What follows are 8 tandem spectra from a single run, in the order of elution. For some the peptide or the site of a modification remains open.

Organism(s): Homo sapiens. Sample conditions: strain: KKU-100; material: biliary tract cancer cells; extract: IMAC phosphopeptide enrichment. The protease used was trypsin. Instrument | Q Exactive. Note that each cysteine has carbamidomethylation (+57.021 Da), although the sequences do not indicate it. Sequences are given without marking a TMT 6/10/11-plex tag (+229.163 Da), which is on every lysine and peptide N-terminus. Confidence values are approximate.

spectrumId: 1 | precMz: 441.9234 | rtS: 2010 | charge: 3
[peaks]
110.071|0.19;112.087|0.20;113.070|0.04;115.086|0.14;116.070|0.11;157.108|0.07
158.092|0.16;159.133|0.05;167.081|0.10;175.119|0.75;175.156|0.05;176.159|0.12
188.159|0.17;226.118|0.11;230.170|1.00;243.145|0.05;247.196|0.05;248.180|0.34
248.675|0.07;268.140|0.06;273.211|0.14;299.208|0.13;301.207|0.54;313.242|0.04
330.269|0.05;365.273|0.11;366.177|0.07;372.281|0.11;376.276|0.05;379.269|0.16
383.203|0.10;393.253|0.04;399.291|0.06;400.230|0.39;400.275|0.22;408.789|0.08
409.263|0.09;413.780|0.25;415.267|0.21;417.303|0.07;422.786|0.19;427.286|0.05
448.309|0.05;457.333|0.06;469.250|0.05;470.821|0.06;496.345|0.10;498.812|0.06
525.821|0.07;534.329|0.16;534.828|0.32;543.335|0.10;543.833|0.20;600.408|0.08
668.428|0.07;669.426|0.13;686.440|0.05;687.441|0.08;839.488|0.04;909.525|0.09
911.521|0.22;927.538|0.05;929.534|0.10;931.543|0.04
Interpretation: AVKS[Phospho]PQR
Match confidence: confident
Organism: Homo sapiens
What each peak is:
112.087	imm(R-NH3)
157.108	y1-H2O
158.092	y1-NH3
175.119	y1
230.170	cleaved tag
273.211	a1
301.207	b1
372.281	a2
379.269	b3^2
383.203	y3-NH3
400.230	y3
400.275	b2
409.263	precursor-H3PO4^3
413.780	b4-H3PO4^2
469.250	y4-H3PO4

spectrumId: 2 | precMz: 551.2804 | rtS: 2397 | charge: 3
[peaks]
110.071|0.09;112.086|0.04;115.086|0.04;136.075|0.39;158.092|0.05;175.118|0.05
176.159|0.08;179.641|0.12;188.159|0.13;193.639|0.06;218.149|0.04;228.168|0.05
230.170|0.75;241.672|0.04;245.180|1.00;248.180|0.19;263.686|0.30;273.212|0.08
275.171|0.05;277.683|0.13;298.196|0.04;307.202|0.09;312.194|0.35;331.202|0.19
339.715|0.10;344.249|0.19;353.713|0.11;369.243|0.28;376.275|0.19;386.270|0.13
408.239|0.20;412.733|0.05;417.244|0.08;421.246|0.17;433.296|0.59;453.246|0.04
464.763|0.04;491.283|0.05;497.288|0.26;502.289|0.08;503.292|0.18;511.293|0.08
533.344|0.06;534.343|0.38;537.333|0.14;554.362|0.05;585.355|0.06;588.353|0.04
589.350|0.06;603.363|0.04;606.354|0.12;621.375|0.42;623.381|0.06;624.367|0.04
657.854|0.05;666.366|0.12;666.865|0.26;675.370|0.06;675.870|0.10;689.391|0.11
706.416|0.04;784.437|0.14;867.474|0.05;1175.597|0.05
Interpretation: RPAS[Phospho]M[Oxidation]YSTGK
Match confidence: confident
Organism: Homo sapiens
What each peak is:
112.086	imm(R-NH3)
136.075	imm(Y)
193.639	b1^2
230.170	cleaved tag
277.683	b3^2
312.194	b4-H3PO4^2
376.275	y1
386.270	b1
433.296	y2
534.343	y3
537.333	b3-NH3
554.362	b3
603.363	y4-H2O
621.375	y4
623.381	b4-H3PO4
784.437	y5
867.474	y6-CH4SO

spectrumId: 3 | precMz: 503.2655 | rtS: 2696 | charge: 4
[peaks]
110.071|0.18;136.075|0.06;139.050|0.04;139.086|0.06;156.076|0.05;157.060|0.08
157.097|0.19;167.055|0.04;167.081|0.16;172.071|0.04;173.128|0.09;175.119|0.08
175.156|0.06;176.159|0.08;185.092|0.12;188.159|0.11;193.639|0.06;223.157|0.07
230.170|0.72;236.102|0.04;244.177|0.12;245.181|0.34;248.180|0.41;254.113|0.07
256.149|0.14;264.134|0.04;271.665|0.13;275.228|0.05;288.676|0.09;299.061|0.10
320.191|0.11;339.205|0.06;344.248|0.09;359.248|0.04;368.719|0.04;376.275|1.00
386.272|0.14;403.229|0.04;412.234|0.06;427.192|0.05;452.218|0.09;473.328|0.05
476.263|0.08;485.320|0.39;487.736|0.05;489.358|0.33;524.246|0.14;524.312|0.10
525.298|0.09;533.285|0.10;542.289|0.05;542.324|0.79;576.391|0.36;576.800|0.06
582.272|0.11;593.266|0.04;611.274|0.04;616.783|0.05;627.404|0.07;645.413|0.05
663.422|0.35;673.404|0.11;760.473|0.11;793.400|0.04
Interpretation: RSS[Phospho]PPSAGNSPSSLK
Match confidence: probable
Runners-up: RS[Phospho]SPPSAGNSPSSLK, unlikely
The doubt is over which residue is modified.
Organism: Homo sapiens
What each peak is (top candidate):
157.097	int. PS-CO
167.081	int. PS-H2O
172.071	int. GN
185.092	int. PS
193.639	b1^2
230.170	cleaved tag
245.181	y2^2
271.665	b3-H3PO4^2
320.191	b4-H3PO4^2
359.248	y1-NH3
368.719	b5-H3PO4^2
376.275	y1
386.272	b1
412.234	b6-H3PO4^2
427.192	int. PSAGN
452.218	b6-H2O^2
476.263	b8-H3PO4^2
487.736	b7-H2O^2
489.358	y2
524.246	int. PPSAGN
533.285	b9-H3PO4^2
542.324	b3-H3PO4
576.391	y3
576.800	b10-H3PO4^2
582.272	b9^2
616.783	b10-H2O^2
645.413	y4-H2O
663.422	y4
760.473	y5

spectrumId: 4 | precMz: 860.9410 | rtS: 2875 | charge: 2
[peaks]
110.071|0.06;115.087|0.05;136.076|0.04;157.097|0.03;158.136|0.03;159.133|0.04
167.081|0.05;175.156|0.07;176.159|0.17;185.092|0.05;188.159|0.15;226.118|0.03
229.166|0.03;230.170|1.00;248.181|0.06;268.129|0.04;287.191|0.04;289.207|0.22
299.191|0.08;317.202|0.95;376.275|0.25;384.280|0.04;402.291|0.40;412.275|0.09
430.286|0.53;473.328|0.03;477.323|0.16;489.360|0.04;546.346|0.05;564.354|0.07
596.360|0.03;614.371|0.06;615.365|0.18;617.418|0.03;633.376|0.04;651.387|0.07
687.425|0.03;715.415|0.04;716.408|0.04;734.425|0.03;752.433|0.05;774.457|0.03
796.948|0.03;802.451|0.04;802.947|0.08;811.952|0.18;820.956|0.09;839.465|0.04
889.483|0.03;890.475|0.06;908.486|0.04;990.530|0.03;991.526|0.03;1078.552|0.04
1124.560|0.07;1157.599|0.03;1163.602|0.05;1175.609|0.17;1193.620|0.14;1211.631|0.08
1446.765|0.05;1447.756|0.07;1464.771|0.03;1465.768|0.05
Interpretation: SLPSTS[Phospho]STSSTK
Match confidence: unlikely
Runners-up: SLPSTSSTS[Phospho]STK, unlikely; SLPSTSS[Phospho]TSSTK, unlikely; SLPSTSST[Phospho]SSTK, unlikely
The doubt is over which residue is modified.
Organism: Homo sapiens
What each peak is (top candidate):
157.097	int. PS-CO
167.081	int. PS-H2O
185.092	int. PS
230.170	cleaved tag
289.207	a1
317.202	b1
376.275	y1
402.291	a2
412.275	b2-H2O
430.286	b2
477.323	y2
546.346	y3-H2O
564.354	y3
596.360	b4-H2O
614.371	b4
633.376	y4-H2O
651.387	y4
687.425	a5
715.415	b5
734.425	y5-H2O
752.433	y5
811.952	precursor-H3PO4^2
839.465	y6
908.486	y7-H3PO4
1193.620	y10-H3PO4

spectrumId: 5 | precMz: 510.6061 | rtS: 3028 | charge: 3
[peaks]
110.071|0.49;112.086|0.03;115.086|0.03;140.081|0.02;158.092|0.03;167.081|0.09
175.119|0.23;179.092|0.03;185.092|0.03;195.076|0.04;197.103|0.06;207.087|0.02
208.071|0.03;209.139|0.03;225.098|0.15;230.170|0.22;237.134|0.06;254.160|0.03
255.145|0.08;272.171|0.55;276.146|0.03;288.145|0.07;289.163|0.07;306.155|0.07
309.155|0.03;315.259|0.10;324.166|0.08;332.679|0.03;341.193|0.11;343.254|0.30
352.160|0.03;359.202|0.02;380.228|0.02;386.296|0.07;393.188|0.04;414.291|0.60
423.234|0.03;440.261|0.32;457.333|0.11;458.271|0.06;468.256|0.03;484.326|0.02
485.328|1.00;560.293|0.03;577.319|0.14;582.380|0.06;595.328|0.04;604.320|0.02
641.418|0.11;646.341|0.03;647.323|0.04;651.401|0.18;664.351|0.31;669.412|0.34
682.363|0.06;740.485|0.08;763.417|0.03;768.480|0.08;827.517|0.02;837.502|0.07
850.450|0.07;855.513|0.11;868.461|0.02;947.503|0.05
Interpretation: LAAPSVSHVS[Phospho]PR
Match confidence: confident
Organism: Homo sapiens
What each peak is:
110.071	imm(H)
112.086	imm(R-NH3)
158.092	y1-NH3
167.081	int. PS-H2O
175.119	y1
185.092	int. PS
197.103	int. SH-CO
207.087	int. SH-H2O
209.139	int. HV-CO
225.098	int. SH
230.170	cleaved tag
237.134	int. HV
254.160	y2-H2O
255.145	y2-NH3
272.171	y2
289.163	y5-H3PO4^2
306.155	int. VSH-H2O
315.259	a1
324.166	int. VSH
332.679	y6-H3PO4^2
341.193	y3-H3PO4
343.254	b1
386.296	a2
414.291	b2
423.234	int. VSHV
440.261	y4-H3PO4
457.333	a3
485.328	b3
577.319	y5-H3PO4
582.380	b4
641.418	a5
651.401	b5-H2O
664.351	y6-H3PO4
669.412	b5
740.485	a6
763.417	y7-H3PO4
768.480	b6
827.517	a7
837.502	b7-H2O
850.450	y8-H3PO4
855.513	b7
947.503	y9-H3PO4

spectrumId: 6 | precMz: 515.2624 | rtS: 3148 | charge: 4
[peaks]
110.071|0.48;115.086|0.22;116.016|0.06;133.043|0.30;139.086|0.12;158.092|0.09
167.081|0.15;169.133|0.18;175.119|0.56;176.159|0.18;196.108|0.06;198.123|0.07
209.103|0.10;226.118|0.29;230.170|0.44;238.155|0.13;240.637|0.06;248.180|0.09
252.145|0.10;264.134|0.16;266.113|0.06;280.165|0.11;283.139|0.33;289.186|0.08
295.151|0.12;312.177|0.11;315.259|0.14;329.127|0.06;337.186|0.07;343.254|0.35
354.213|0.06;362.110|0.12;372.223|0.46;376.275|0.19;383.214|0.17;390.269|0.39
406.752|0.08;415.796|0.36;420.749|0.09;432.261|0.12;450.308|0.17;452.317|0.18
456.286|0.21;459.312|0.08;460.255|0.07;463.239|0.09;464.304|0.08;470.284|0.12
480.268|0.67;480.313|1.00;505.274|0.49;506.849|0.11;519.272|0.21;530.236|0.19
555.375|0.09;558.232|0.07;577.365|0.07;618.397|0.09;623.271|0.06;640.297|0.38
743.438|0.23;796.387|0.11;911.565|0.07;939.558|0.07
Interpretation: LHPPS[Phospho]PVPQGVCPAHR
Match confidence: confident
Organism: Homo sapiens
What each peak is:
110.071	imm(H)
133.043	imm(C(cam))
158.092	y1-NH3
175.119	y1
198.123	int. PQ-CO
209.103	int. AH
226.118	int. PQ
230.170	cleaved tag
240.637	y4^2
283.139	int. PQG
289.186	b3^2
295.151	y2-NH3
312.177	y2
315.259	a1
329.127	int. CPA
343.254	b1
362.110	int. PPS[Phospho]
372.223	b5-H3PO4^2
383.214	y3
420.749	b6-H3PO4^2
452.317	a2
463.239	y4-NH3
470.284	b7-H3PO4^2
480.268	y4
480.313	b2
519.272	b7^2
558.232	int. PPS[Phospho]PV
577.365	b3
623.271	y5-NH3
640.297	y5
743.438	b5-H3PO4
796.387	y7
939.558	b7-H3PO4

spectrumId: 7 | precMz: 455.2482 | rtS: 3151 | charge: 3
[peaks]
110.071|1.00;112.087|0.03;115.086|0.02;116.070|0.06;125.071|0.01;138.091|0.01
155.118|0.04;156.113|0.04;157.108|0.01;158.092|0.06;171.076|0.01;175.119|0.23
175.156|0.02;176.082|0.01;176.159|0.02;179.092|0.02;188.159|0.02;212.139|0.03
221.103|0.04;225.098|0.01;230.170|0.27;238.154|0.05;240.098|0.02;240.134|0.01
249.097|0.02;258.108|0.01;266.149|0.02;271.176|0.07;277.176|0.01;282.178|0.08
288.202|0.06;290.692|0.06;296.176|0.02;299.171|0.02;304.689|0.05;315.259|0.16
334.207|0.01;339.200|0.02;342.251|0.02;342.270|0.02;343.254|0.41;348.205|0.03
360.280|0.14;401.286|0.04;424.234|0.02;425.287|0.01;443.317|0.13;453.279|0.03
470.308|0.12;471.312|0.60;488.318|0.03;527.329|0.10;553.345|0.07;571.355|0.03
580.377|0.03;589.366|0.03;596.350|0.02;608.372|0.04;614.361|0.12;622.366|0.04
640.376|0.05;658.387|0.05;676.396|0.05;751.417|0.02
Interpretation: LQHS[Phospho]TSILR
Match confidence: probable
Organism: Homo sapiens
What each peak is:
110.071	imm(H)
112.087	imm(R-NH3)
157.108	y1-H2O
158.092	y1-NH3
175.119	y1
230.170	cleaved tag
271.176	y2-NH3
288.202	y2
296.176	b3-NH3^2
304.689	b3^2
315.259	a1
339.200	b4-H3PO4^2
343.254	b1
401.286	y3
443.317	a2
470.308	y4-H2O
471.312	b2
488.318	y4
571.355	y5-H2O
580.377	a3
589.366	y5
608.372	b3
658.387	y6-H3PO4

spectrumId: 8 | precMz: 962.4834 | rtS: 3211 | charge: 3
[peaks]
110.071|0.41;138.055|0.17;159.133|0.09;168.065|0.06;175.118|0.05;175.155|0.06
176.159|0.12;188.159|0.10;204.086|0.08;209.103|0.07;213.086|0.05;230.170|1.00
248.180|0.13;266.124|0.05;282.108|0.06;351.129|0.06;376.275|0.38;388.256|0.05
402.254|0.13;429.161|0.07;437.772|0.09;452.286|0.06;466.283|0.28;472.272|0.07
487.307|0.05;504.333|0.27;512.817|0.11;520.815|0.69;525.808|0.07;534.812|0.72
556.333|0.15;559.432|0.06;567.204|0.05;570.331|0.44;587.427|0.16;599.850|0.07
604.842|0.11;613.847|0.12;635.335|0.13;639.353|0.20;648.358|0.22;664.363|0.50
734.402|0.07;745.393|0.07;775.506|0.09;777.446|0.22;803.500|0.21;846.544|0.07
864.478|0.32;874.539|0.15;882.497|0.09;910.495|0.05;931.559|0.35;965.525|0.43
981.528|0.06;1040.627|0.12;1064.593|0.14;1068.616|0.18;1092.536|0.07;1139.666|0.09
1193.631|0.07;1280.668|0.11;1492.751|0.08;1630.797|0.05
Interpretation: KSEAGHASS[Phospho]PDSEVTSLCQK
Match confidence: probable
Runners-up: KSEAGHAS[Phospho]SPDSEVTSLCQK, unlikely
The doubt is over which residue is modified.
Organism: Homo sapiens
What each peak is (top candidate):
110.071	imm(H)
209.103	int. HA
213.086	int. PD
230.170	cleaved tag
266.124	int. AGH
376.275	y1
402.254	b3^2
429.161	int. PDSE
437.772	b4^2
466.283	b5^2
487.307	y2-NH3
504.333	y2
525.808	b6-H2O^2
534.812	b6^2
559.432	a1
570.331	b7^2
587.427	b1
604.842	b8-H2O^2
613.847	b8^2
648.358	b9-H3PO4^2
664.363	y3
775.506	a3
777.446	y4
803.500	b3
846.544	a4
864.478	y5
874.539	b4
931.559	b5
965.525	y6
1040.627	a6
1064.593	y7
1068.616	b6
1193.631	y8
1280.668	y9
1492.751	y11